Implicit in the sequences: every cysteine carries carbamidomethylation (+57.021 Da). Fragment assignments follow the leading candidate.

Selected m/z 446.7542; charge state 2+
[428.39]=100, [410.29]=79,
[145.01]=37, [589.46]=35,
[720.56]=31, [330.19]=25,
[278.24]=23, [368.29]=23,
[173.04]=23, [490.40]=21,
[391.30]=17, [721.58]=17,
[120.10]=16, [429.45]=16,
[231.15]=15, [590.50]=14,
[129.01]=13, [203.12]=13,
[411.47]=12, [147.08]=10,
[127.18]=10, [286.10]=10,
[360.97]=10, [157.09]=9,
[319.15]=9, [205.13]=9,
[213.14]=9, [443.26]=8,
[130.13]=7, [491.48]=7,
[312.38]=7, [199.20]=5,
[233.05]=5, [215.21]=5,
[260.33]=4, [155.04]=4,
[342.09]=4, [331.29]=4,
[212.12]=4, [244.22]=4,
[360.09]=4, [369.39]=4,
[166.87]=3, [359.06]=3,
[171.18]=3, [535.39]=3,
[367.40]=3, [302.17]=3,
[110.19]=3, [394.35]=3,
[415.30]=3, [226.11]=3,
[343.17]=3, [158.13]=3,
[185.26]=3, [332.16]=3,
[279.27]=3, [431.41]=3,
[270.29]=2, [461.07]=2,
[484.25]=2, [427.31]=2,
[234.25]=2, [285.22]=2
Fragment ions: a2 145.01, y1 147.08, b2 173.04, y2 278.24, b3-18 286.10, y6^2+ 360.97, y3 391.30, b5-18 484.25, y4 490.40, y4 M+1 491.48, y5 589.46, y5 M+1 590.50, y6 720.56, y6 M+1 721.58
Peptide candidates:
1) ATMVVIMK (high)
Chemical formula: C39H73N9O10S2; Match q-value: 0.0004

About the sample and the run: organism=Methylorubrum extorquens PA1. Conditions of this sample: strain: PA1; material: bacterial cells. Proteolysis: trypsin. Which instrument and fragmentation? Orbitrap Fusion and HCD. Fragment masses are of low resolution, good to about 0.5 m/z.